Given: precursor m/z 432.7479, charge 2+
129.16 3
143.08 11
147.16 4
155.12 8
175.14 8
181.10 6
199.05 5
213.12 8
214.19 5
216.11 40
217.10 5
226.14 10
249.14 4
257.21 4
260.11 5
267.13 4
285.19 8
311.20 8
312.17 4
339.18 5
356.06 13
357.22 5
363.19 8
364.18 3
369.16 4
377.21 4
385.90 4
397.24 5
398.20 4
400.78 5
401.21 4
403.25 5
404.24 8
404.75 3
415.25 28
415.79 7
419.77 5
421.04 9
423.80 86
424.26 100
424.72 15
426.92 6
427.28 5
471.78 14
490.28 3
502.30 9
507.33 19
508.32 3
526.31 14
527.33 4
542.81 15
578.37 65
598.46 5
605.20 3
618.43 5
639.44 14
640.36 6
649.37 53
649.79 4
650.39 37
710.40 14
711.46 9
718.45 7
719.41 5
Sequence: GPAIEHLK
ID confidence: very strong
Modified residues: none
Precursor error: -6.1 ppm
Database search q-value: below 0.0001
Protein match: Transmembrane protein 231 (AB1Y20_000009, A0AB34K7R5)
Taxon: Prymnesium parvum
Observed mass: 863.481 Da
Stretches of unproven order: G1-P2
Peak labels:
129.16 3 y1-H2O+
143.08 11 n/a
147.16 4 y1+
155.12 8 b2+
175.14 8 n/a
181.10 6 n/a
199.05 5 n/a
213.12 8 n/a
214.19 5 n/a
216.11 40 n/a
217.10 5 n/a
226.14 10 b3+
249.14 4 n/a
257.21 4 n/a
260.11 5 y2+
267.13 4 n/a
285.19 8 n/a
311.20 8 a4+ or y5-H2O++
312.17 4 n/a
339.18 5 b4+
356.06 13 y6++
357.22 5 n/a
363.19 8 n/a
364.18 3 n/a
369.16 4 n/a
377.21 4 n/a
385.90 4 n/a
397.24 5 y3+
398.20 4 n/a
400.78 5 n/a
401.21 4 n/a
403.25 5 n/a
404.24 8 n/a
404.75 3 n/a
415.25 28 n/a
415.79 7 n/a
419.77 5 n/a
421.04 9 n/a
423.80 86 prec-H2O++
424.26 100 n/a
424.72 15 n/a
426.92 6 n/a
427.28 5 n/a
471.78 14 n/a
490.28 3 n/a
502.30 9 n/a
507.33 19 n/a
508.32 3 n/a
526.31 14 y4+
527.33 4 y4+ 13C
542.81 15 n/a
578.37 65 n/a
598.46 5 n/a
605.20 3 n/a
618.43 5 n/a
639.44 14 y5+
640.36 6 y5+ 13C
649.37 53 n/a
649.79 4 n/a
650.39 37 n/a
710.40 14 y6+
711.46 9 n/a
718.45 7 b7+
719.41 5 n/a

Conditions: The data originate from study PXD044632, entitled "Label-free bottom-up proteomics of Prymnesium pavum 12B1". The sample was sourced from Prymnesium parvum. The sample: strain: 12B1; material: lyophilized cell pellet; extract: tryptic peptides (urea/SDS lysate). The protein sample was treated with trypsin for digestion. The instrument was Orbitrap Fusion, and the fragmentation method was CID. MS2 resolution: low (0.5 m/z tolerance).